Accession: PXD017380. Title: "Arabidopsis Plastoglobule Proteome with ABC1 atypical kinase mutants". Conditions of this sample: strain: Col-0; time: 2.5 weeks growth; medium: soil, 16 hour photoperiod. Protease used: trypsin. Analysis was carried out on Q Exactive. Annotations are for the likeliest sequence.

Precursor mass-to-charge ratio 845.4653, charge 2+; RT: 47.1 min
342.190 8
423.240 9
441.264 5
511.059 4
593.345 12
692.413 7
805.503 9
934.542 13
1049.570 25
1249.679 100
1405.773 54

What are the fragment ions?
423.240 [y3 +FTR] | 593.345 [y5 +GI] | 692.413 [y6 +V] | 805.503 [y7 +L] | 934.542 [y8 +E] | 1049.570 [y9 +D] | 1249.679 [y11 +SL] | 1405.773 [y13 +GV]

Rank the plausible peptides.
GVQGVSLDELVGIFTR (99%)

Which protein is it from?
Protein TRIGALACTOSYLDIACYLGLYCEROL 2, chloroplastic (TGD2, Q9LTR2), residues 234 to 249.